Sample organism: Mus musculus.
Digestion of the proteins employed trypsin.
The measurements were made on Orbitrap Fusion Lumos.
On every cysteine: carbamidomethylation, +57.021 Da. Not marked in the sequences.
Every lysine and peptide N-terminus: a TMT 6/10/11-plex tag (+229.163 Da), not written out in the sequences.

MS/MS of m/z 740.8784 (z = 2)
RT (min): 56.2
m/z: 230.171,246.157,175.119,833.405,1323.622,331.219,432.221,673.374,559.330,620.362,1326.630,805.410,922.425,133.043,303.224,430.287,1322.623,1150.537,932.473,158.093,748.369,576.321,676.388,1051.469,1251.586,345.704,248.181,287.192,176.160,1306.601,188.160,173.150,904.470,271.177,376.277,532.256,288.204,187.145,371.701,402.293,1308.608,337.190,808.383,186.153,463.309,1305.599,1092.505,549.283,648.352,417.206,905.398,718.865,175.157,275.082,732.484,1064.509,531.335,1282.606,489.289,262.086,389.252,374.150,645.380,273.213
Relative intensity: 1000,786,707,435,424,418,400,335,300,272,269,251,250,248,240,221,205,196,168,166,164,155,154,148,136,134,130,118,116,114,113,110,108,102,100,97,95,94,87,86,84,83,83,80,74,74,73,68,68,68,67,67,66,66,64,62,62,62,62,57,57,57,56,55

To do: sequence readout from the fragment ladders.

The precursor, m/z 740.8784 with charge state 2+, has neutral mass 1479.742 Da.

Beginning at water plus a proton (19.018), read the y ions from the C-terminus:
y1 175.119: +156.101 = R
y2 288.204: +113.085 = L/I
y3 389.252: +101.048 = T
y4 549.283: +160.031 = C(+57.02)
y5 648.352: +99.069 = V
y6 808.383: +160.031 = C(+57.02)
y7 922.425: +114.042 = N
y8 1051.469: +129.044 = E
y9 1150.537: +99.068 = V
MH+ minus the last y ion: 330.21 = T with the terminal +229.16

The b-ion series, read from the N-terminus, with a start of 1.007 (one proton):
b1 331.219: +330.212 = T with the terminal +229.16
b2 430.287: +99.068 = V
b3 559.330: +129.043 = E
b4 673.374: +114.044 = N
b5 833.405: +160.031 = C(+57.02)
b6 932.473: +99.068 = V
b7 1092.505: +160.032 = C(+57.02)
Final b -> MH+ less water: 370.23 = unidentified residues

Match = TVENCVCTLR, mass (calc.) = 1479.738 Da. The masses do not tell L from I, so that choice is not read from the ladders.

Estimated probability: 99%
Identified fragments:
175.119,y1
288.204,y2
389.252,y3
549.283,y4
648.352,y5
808.383,y6
922.425,y7
1051.469,y8
1150.537,y9
331.219,b1
430.287,b2
559.330,b3
673.374,b4
833.405,b5
932.473,b6
1092.505,b7
158.093,y1-NH3
271.177,y2-NH3
532.256,y4-NH3
905.398,y7-NH3
303.224,a1
402.293,a2
531.335,a3
645.380,a4
805.410,a5
1064.509,a7
374.150,internal-NCV
133.043,imm(C(cam))
230.171,whole tag